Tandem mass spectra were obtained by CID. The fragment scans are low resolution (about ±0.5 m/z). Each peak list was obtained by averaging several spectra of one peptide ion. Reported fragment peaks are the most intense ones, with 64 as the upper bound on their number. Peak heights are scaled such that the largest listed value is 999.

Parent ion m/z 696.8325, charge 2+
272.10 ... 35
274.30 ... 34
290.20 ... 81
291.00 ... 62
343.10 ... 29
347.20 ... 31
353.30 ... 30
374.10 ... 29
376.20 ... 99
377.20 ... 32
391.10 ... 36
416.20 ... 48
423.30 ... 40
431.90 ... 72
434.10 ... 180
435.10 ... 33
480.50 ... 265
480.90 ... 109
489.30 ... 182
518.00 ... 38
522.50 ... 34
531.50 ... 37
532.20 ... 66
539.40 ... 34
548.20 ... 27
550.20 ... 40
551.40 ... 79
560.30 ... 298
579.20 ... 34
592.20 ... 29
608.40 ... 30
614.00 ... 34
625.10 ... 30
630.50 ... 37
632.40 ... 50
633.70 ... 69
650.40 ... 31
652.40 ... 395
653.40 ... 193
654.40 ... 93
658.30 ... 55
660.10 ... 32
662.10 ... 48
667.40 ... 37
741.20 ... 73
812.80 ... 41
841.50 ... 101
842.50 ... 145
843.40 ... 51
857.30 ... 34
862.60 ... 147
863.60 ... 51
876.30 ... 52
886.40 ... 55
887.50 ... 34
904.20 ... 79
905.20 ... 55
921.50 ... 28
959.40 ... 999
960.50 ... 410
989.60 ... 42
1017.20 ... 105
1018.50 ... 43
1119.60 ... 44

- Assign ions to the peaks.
  - 376.20: y3 +NSR
- 489.30: y4 +I
- 652.40: y5 +Y
- 862.60: y7 +PL
- 959.40: y8 +P
- 480.50: y8^2
- 1119.60: y9 +C(+57.02)
- 560.30: y9^2
- 434.10: b4
- 741.20: b7 +PPL
- 1017.20: b9 +YI
- 416.20: b4-H2O
- 886.40: b8-H2O
- 377.20: y3+i
- 435.10: b4+i
- 653.40: y5+i
- 863.60: y7+i
- 887.50: b8-H2O+i
- 960.50: y8+i

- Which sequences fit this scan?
  SGEC(+57.02)PPLYINSR (confidence 99%)

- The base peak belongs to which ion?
  The peak at m/z 959.40 belongs to y8, i.e. the last 8 residues (PPLYINSR), charge 1+.

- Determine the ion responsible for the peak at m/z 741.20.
  The peak at m/z 741.20 belongs to b7, i.e. the first 7 residues (SGECPPL), charge 1+.

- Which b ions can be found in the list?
  b4, b7 and b9.

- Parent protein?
  Probable cytosine deaminase (SPCC965.14c, O59834), residues 118 to 129.